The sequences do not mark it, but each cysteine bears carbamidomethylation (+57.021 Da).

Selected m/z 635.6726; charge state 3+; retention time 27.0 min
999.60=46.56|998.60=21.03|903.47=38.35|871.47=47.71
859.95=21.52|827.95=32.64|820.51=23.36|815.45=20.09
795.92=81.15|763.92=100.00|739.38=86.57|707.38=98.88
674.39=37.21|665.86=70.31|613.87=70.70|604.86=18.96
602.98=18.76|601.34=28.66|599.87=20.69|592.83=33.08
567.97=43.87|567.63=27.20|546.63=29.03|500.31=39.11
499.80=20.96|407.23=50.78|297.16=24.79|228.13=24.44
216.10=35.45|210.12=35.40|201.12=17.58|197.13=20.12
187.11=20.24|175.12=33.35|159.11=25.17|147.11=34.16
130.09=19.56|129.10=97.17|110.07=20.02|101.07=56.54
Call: VSQLM(ox)EW(diox)TNKRPVIR (prob. 80%)
Observed mass: 1903.996 Da
Interpreted peaks:
mz,ion
175.12,y1
601.34,y9^2+
665.86,y10^2+
739.38,y11^2+
795.92,y12^2+
859.95,y13^2+
903.47,y14^2+
187.11,b2
592.83,y9-17^2+
707.38,y11-64^2+
763.92,y12-64^2+
827.95,y13-64^2+
871.47,y14-64^2+
297.16,b3-18
159.11,a2
101.07,imm Q

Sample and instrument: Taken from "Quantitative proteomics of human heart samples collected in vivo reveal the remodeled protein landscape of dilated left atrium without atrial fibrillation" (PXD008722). Material from Homo sapiens was analysed. The sample: material: right atrium biopsy; clinical group: mitral valve regurgitation; fraction: 6. Peptides were produced with trypsin as the protease. Instrument: Q Exactive; fragmentation: HCD.